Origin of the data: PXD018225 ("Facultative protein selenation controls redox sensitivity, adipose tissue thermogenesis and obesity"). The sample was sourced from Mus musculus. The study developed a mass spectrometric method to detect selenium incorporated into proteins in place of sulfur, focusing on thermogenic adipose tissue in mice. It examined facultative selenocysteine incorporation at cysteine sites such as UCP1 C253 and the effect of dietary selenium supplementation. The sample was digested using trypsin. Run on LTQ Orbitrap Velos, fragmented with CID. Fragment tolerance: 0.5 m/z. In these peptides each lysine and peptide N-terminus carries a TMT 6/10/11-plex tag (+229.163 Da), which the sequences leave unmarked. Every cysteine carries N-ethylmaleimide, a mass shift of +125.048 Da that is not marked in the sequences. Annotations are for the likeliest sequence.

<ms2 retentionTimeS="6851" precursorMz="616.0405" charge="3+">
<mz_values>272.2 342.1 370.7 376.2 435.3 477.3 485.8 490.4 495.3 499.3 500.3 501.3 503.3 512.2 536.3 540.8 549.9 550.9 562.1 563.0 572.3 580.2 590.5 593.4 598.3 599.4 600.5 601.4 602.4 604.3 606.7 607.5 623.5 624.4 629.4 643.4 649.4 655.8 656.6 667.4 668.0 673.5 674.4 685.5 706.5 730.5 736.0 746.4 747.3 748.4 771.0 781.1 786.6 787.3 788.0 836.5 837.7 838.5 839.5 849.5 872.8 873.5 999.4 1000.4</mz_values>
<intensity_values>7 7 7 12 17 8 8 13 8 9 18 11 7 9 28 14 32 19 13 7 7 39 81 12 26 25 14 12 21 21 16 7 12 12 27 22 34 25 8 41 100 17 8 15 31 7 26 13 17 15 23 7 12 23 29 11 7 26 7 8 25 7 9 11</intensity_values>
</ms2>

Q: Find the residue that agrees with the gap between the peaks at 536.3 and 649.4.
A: The two peaks differ by 113.1; this matches leucine or isoleucine (L/I), residue mass 113.1.

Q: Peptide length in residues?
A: Its length is 16 residues.

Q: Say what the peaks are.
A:
  435.3 y3 +FLR
  536.3 y4 +T
  649.4 y5 +L
  849.5 y7 +TV
  602.4 y11²⁺
  673.5 y13²⁺ +AA
  572.3 b4
  643.4 b5 +A
  499.3 b9²⁺
  549.9 b10²⁺ +T
  655.8 b12²⁺ +VL
  706.5 b13²⁺ +T
  836.5 b15²⁺ +FL
  730.5 y6-H2O
  590.5 b11-H2O²⁺

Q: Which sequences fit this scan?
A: ITGAAPVSATVLTFLR (almost certain)